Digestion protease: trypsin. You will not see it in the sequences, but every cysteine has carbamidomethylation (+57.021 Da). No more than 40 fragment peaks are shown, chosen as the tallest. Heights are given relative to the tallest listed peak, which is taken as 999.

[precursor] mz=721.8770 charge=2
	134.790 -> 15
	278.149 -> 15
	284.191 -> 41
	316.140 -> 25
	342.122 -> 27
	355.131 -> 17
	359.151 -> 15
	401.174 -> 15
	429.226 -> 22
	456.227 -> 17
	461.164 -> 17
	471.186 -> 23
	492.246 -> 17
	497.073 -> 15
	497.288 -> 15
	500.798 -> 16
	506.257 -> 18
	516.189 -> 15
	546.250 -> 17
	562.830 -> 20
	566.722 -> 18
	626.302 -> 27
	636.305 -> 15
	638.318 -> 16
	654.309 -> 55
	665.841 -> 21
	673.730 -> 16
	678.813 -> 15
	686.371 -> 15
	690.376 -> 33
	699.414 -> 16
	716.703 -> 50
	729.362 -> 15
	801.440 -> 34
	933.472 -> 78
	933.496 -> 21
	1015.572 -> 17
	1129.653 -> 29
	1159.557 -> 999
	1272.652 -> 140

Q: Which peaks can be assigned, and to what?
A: 278.149 y2, 284.191 b3, 506.257 y4, 690.376 y6, 933.472 y8, 1159.557 y10, 1272.652 y11

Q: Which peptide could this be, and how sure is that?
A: {"GIIPEDQAIDLMK": "99%"}

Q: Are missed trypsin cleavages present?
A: It has none.

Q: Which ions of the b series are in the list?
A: b3.

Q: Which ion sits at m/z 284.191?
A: What appears at m/z 284.191 is b3, namely the first 3 residues (GII), charge 1+.

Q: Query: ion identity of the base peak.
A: The identity of the m/z 1159.557 peak is y10: the last 10 residues (PEDQAIDLMK), charge 1+.